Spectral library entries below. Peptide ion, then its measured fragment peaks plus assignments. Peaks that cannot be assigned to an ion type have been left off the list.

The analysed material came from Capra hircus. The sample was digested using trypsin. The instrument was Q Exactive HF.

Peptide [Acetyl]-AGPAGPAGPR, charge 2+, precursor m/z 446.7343
112.087 : 0.08 <R-NH3 immonium>
127.087 : 0.27 <int. GP-CO>
141.103 : 0.32 <int. PA-CO>
143.082 : 0.38 <a2>
155.082 : 0.23 <int. GP>
158.092 : 0.04 <y1-NH3>
169.097 : 0.16 <int. PA>
171.077 : 0.45 <b2>
175.119 : 0.08 <y1>
226.118 : 0.21 <int. GPA>
249.146 : 0.06 <y5++>
255.145 : 0.11 <y2-NH3>
268.129 : 0.10 <b3>
283.141 : 0.07 <int. GPAG>
312.166 : 0.14 <y3-NH3>
329.194 : 0.09 <y3>
361.702 : 0.07 <y8++>
400.230 : 0.09 <y4>
451.229 : 0.05 <int. PAGPAG>
480.257 : 0.06 <y5-NH3>
497.282 : 0.41 <y5>
537.278 : 0.13 <y6-NH3>
554.305 : 0.89 <y6>
608.319 : 0.04 <y7-NH3>
625.342 : 1.00 <y7>
722.398 : 0.26 <y8>
762.396 : 0.05 <y9-NH3>
779.413 : 0.34 <y9>
Probability correct: 99%

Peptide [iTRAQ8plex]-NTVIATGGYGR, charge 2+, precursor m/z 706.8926
112.087 : 0.25 <R-NH3 immonium>
136.076 : 0.60 <Y immonium>
158.093 : 0.40 <y1-NH3>
175.119 : 0.68 <y1>
215.114 : 0.30 <y2-NH3>
216.098 : 0.28 <int. TGG>
232.141 : 0.12 <y2>
378.176 : 0.21 <y3-NH3>
391.258 : 0.14 <a1>
419.252 : 1.00 <b1>
435.197 : 0.12 <y4-NH3>
452.225 : 0.13 <y4>
492.220 : 0.15 <y5-NH3>
492.306 : 0.18 <a2>
502.289 : 0.33 <b2-H2O>
509.247 : 0.33 <y5>
520.299 : 0.53 <b2>
591.372 : 0.19 <a3>
593.267 : 0.18 <y6-NH3>
601.357 : 0.14 <b3-H2O>
610.294 : 0.40 <y6>
619.369 : 0.62 <b3>
664.305 : 0.18 <y7-NH3>
681.331 : 0.77 <y7>
698.380 : 0.23 <prec-NH3++>
732.454 : 0.34 <b4>
794.416 : 0.94 <y8>
803.492 : 0.19 <b5>
893.484 : 0.63 <y9>
994.533 : 0.79 <y10>
1018.581 : 0.12 <b8>
Probability correct: 99%

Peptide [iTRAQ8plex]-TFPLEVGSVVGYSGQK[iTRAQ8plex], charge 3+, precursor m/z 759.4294
101.071 : 0.05 <Q immonium>
102.055 : 0.15 <E immonium>
129.103 : 0.06 <int. VG-CO>
136.076 : 0.71 <Y immonium>
145.061 : 0.08 <int. GS>
157.098 : 0.11 <int. VG>
183.150 : 0.16 <int. PL-CO>
211.145 : 0.11 <int. PL>
340.188 : 0.26 <int. PLE>
406.257 : 0.28 <b1>
451.314 : 0.47 <y1>
525.324 : 0.14 <a2>
535.315 : 0.21 <b2-H2O>
553.326 : 0.89 <b2>
562.349 : 0.08 <y2-NH3>
579.374 : 0.06 <y2>
636.397 : 0.37 <y3>
723.429 : 0.31 <y4>
735.466 : 0.07 <a4>
763.463 : 0.41 <b4>
864.510 : 0.10 <a5>
886.488 : 0.13 <y5>
892.505 : 1.00 <b5>
943.512 : 0.29 <y6>
991.569 : 0.14 <b6>
1042.575 : 0.12 <y7>
1048.597 : 0.13 <b7>
1117.616 : 0.44 <b8-H2O>
1135.630 : 0.20 <b8>
Probability correct: 99%

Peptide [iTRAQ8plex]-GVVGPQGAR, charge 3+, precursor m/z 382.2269
101.071 : 0.19 <Q immonium>
112.087 : 0.06 <R-NH3 immonium>
127.087 : 0.36 <int. GP-CO>
129.066 : 0.03 <int. GA>
129.102 : 0.03 <int. VG-CO>
155.082 : 0.18 <int. GP>
157.096 : 0.04 <int. VG>
158.092 : 0.18 <y1-NH3>
175.119 : 0.36 <y1>
186.088 : 0.02 <int. QG>
198.124 : 0.06 <int. PQ-CO>
226.119 : 0.14 <int. PQ>
229.129 : 0.06 <y2-NH3>
246.156 : 0.04 <y2>
256.135 : 0.09 <y5-NH3++>
257.124 : 0.03 <int. QGA>
264.648 : 0.25 <y5++>
283.140 : 0.08 <int. GPQ>
286.152 : 0.07 <y3-NH3>
293.160 : 0.03 <y6++>
303.178 : 0.42 <y3>
340.162 : 0.02 <int. GPQG>
354.177 : 0.05 <int. PQGA>
413.226 : 0.06 <y4-H2O>
414.210 : 0.28 <y4-NH3>
431.236 : 0.47 <y4>
433.303 : 0.75 <a2>
461.298 : 1.00 <b2>
511.264 : 0.06 <y5-NH3>
528.289 : 0.38 <y5>
560.367 : 0.05 <b3>
568.284 : 0.10 <y6-NH3>
585.311 : 0.68 <y6>
617.387 : 0.05 <b4>
684.378 : 0.12 <y7>
Probability correct: 99%

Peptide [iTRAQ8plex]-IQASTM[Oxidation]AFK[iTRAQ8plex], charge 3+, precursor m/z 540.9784
101.071 : 0.30 <Q immonium>
249.090 : 0.06 <int. TM[Oxidation]>
305.211 : 0.35 <tag ion>
390.301 : 0.12 <a1>
418.293 : 1.00 <b1>
451.315 : 0.76 <y1>
518.352 : 0.07 <a2>
546.353 : 0.63 <b2>
598.385 : 0.38 <y2>
617.391 : 0.26 <b3>
669.420 : 0.31 <y3>
686.413 : 0.11 <b4-H2O>
704.419 : 0.08 <b4>
787.456 : 0.22 <b5-H2O>
805.470 : 0.11 <b5>
Probability correct: 99%

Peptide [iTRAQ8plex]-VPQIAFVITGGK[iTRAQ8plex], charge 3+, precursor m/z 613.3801
226.118 : 0.21 <int. PQ>
305.208 : 0.18 <tag ion>
339.203 : 0.10 <int. PQI>
376.283 : 0.09 <a1>
404.276 : 1.00 <b1>
410.239 : 0.05 <int. PQIA>
451.314 : 0.09 <y1>
508.335 : 0.16 <y2>
565.354 : 0.34 <y3>
629.388 : 0.59 <b3>
666.405 : 0.43 <y4>
742.469 : 0.07 <b4>
779.493 : 0.13 <y5>
813.506 : 0.37 <b5>
960.578 : 0.12 <b6>
Probability correct: 99%